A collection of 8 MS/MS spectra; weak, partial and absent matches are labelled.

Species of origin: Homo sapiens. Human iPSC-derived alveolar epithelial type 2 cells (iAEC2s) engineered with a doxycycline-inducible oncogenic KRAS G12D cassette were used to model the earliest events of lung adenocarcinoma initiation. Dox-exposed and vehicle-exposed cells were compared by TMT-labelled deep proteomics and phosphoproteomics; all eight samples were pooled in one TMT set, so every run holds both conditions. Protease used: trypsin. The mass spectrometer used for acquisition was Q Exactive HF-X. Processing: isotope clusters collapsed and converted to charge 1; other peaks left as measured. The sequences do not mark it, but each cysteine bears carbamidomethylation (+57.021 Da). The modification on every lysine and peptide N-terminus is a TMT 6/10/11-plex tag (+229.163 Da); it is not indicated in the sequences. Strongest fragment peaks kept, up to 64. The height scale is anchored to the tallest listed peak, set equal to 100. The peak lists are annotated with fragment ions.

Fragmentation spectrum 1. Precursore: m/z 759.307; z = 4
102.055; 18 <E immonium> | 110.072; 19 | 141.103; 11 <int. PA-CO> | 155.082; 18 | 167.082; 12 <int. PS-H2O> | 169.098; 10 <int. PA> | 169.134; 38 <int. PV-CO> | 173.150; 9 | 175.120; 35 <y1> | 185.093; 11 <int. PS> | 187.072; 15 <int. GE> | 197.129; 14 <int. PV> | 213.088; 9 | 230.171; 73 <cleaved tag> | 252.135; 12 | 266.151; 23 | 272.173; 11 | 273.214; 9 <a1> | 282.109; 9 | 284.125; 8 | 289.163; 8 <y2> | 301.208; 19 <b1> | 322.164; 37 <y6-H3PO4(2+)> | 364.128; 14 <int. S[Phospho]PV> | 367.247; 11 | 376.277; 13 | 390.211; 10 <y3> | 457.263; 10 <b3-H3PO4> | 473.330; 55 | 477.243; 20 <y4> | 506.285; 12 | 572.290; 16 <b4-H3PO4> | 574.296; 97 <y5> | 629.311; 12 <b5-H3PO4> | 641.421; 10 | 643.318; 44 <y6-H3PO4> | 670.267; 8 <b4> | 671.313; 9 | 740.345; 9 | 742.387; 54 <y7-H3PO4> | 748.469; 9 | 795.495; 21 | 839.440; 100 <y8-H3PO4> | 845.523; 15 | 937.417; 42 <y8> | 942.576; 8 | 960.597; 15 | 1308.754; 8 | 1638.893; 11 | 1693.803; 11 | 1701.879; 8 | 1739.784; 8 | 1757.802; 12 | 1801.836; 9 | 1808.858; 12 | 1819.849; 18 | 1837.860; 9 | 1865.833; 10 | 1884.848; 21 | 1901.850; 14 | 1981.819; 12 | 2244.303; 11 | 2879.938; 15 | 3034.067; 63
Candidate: ASS[Phospho]DGEGTM[Oxidation]SRPASVDGS[Phospho]PVS[Phospho]PSTNR - tentative, 45%; alternatively AS[Phospho]SDGEGTM[Oxidation]SRPASVDGS[Phospho]PVS[Phospho]PSTNR - doubtful, 25%
The site of the modification is ambiguous.

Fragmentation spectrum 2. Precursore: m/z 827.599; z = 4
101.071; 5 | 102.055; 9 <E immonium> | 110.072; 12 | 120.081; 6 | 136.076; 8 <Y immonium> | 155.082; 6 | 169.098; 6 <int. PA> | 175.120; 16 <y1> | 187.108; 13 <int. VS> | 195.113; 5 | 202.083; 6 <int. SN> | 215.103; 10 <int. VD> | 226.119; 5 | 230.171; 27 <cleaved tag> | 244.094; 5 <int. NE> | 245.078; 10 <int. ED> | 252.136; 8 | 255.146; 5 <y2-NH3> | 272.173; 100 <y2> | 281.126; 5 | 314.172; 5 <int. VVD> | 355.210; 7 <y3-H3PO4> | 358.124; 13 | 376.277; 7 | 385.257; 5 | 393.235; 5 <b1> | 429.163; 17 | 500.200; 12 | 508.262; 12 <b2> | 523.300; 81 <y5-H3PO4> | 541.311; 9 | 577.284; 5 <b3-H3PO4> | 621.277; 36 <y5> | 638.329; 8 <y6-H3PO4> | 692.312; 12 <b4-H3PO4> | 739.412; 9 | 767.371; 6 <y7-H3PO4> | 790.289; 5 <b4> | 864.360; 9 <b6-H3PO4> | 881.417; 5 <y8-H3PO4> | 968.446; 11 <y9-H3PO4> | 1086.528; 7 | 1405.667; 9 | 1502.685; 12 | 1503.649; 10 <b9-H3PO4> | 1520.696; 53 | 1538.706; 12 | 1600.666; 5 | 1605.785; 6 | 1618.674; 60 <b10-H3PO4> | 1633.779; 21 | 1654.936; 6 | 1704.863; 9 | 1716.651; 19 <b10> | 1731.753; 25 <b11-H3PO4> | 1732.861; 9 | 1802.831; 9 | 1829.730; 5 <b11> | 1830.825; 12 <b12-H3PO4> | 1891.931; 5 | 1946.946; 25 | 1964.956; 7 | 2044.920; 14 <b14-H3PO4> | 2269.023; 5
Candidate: YDS[Phospho]DGDKS[Phospho]DDLVVDVSNEDPAT[Phospho]PR - confident, 99%

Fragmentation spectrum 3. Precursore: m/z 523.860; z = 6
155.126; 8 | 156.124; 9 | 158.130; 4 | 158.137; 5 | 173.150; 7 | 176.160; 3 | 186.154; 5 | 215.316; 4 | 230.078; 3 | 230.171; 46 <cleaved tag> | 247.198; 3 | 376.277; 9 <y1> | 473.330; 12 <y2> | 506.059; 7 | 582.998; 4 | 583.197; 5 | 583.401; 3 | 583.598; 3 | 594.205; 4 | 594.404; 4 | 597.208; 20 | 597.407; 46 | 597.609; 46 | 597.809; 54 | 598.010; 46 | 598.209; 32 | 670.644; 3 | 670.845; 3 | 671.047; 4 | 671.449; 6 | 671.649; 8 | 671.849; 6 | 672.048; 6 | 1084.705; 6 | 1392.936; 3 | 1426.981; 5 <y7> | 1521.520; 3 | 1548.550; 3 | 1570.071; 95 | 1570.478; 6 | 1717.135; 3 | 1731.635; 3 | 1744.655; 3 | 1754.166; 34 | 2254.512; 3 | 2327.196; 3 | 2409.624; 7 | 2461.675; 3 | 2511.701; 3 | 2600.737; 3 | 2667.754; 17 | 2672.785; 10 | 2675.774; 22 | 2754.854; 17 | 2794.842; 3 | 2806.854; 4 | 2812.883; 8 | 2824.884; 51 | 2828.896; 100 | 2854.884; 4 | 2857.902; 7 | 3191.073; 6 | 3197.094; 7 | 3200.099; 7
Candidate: AVKPKAAKPKAAKPK isolated at M+1 - tentative, 40%

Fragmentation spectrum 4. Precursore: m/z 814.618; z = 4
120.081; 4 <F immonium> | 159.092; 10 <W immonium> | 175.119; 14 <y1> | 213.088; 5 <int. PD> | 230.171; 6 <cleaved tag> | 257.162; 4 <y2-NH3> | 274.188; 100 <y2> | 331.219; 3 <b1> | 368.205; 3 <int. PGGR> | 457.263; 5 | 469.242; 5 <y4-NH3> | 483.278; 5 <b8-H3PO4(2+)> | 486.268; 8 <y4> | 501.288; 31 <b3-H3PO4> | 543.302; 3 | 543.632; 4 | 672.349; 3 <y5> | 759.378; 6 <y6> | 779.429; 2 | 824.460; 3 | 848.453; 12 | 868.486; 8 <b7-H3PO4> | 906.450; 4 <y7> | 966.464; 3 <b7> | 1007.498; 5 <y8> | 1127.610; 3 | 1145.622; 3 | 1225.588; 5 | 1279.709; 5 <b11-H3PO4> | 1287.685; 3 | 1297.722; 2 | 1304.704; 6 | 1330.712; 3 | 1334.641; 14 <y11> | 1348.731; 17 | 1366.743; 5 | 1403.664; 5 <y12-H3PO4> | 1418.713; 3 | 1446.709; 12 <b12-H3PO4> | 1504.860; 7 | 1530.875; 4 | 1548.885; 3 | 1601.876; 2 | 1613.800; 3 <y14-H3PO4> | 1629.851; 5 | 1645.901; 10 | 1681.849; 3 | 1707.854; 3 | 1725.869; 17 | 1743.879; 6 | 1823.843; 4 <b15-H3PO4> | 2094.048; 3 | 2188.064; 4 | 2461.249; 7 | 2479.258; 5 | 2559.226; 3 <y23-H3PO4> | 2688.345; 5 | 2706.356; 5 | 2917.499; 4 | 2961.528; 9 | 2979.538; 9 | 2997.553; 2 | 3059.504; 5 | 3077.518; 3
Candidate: TTS[Phospho]PGGRPSARS[Phospho]PLS[Phospho]PTETFSWPDVR - leaning, 80%; alternatively TT[Phospho]SPGGRPSARS[Phospho]PLS[Phospho]PTETFSWPDVR - doubtful, 15%
The site of the modification is ambiguous.

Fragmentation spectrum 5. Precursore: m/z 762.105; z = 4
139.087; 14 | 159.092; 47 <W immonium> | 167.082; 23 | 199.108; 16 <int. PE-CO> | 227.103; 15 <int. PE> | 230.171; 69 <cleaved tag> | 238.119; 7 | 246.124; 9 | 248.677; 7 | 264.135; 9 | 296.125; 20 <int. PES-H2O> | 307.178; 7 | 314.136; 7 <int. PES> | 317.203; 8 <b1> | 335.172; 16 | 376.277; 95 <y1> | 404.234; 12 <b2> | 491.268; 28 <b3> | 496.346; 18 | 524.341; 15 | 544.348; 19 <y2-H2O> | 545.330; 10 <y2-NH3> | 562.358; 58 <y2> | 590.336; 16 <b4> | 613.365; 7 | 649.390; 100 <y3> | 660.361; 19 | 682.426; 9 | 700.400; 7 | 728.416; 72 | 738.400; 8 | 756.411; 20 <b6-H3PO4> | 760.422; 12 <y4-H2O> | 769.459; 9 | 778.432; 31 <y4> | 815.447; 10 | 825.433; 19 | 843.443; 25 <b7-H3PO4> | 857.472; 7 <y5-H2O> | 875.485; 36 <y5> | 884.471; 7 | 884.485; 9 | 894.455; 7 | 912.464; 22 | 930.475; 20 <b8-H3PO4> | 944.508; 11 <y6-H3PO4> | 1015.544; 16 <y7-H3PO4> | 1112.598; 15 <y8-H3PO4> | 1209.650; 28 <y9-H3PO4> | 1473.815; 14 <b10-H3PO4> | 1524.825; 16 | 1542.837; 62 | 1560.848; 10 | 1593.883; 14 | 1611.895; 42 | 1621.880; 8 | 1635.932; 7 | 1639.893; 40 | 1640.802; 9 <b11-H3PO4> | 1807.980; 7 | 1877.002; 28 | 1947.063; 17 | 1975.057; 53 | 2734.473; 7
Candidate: SSSVS[Phospho]PSSWKS[Phospho]PPAS[Phospho]PESWK - fairly confident, 90%

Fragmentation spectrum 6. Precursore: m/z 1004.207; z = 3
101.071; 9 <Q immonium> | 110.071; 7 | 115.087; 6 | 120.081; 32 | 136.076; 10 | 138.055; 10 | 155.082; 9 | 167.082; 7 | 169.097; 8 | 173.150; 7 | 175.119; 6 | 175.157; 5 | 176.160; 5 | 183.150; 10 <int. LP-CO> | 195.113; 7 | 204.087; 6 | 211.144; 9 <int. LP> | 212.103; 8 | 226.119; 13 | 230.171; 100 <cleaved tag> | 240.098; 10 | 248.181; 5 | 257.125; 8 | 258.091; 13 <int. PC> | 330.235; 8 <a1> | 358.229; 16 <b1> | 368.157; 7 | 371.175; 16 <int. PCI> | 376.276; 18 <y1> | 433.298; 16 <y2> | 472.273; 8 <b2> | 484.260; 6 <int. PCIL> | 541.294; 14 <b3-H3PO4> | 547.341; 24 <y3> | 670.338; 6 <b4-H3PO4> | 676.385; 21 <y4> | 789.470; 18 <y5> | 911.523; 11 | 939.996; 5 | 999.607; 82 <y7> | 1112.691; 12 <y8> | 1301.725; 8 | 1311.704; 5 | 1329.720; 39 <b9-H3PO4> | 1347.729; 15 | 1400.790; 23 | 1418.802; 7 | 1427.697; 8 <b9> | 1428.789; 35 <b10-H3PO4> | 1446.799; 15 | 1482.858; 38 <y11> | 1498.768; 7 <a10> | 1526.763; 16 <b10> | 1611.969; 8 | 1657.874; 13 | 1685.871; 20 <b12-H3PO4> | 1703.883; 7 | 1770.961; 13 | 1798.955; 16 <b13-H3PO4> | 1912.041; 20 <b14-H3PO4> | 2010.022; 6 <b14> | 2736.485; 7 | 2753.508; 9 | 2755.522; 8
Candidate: QNS[Phospho]EGSASKVPCILPIIENGK isolated at M+2 - fairly confident, 90%; alternatively QNSEGS[Phospho]ASKVPCILPIIENGK isolated at M+2 - doubtful, 5%
The site of the modification is ambiguous.

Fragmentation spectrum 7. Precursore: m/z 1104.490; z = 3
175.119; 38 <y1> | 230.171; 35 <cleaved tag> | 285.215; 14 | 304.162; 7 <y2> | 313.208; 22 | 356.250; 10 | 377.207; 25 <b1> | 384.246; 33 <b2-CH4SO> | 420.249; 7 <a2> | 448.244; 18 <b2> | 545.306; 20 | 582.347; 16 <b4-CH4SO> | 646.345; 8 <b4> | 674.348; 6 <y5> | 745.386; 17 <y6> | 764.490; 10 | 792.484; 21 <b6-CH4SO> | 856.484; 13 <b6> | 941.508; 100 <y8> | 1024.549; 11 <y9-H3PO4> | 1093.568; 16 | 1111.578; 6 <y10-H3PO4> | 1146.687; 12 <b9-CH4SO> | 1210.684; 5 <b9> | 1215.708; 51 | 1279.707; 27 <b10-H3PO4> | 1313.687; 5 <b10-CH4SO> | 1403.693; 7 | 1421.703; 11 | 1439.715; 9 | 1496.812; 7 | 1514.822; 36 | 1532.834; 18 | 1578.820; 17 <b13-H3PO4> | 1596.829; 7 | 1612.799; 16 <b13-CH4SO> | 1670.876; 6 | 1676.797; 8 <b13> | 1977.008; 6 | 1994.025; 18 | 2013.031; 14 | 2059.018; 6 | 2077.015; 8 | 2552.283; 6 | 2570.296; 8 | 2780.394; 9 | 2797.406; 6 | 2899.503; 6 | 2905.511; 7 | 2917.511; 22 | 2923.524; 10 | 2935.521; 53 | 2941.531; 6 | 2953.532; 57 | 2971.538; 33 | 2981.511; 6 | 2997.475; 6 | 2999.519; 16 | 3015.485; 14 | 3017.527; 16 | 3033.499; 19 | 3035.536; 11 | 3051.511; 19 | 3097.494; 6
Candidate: M[Oxidation]APTPIPTRS[Phospho]PSDS[Phospho]STAST[Phospho]PVAEQIER - doubtful, 30%; alternatively M[Oxidation]APTPIPTRS[Phospho]PSDSS[Phospho]TAST[Phospho]PVAEQIER - doubtful, 25%; alternatively M[Oxidation]APTPIPTRS[Phospho]PSDSST[Phospho]AST[Phospho]PVAEQIER - doubtful, 15%; alternatively M[Oxidation]APTPIPTRSPSDS[Phospho]S[Phospho]TAST[Phospho]PVAEQIER - doubtful, 5%
The site of the modification is ambiguous.

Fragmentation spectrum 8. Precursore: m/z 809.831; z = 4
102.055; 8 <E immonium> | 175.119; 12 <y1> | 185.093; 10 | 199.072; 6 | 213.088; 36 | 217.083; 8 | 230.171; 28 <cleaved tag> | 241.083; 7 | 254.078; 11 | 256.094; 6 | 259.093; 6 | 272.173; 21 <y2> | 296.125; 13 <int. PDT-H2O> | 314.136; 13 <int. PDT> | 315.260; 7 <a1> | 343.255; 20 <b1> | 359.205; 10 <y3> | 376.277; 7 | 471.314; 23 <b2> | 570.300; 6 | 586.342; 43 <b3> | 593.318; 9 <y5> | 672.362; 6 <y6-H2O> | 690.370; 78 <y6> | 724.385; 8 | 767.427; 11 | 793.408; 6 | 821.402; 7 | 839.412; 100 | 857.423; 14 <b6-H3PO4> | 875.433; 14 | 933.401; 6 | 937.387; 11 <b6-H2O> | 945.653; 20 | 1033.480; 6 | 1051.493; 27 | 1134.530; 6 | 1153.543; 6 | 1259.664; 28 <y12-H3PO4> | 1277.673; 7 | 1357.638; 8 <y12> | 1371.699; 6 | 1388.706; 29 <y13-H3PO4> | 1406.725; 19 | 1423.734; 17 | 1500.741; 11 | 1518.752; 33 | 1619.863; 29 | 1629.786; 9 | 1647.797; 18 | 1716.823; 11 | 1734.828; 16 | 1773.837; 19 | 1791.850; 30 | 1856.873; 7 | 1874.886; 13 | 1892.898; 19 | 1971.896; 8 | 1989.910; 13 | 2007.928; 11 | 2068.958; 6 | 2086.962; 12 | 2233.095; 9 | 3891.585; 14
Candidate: LQDS[Phospho]SDPDTGS[Phospho]EEEGSSRLS[Phospho]PPHSPR - doubtful, 15%; alternatively LQDSSDPDT[Phospho]GS[Phospho]EEEGSSRLS[Phospho]PPHSPR - doubtful, 15%; alternatively LQDS[Phospho]SDPDT[Phospho]GSEEEGSSRLS[Phospho]PPHSPR - doubtful, 10%; alternatively LQDSS[Phospho]DPDTGS[Phospho]EEEGSSRLS[Phospho]PPHSPR - doubtful, 10%
The site of the modification is ambiguous.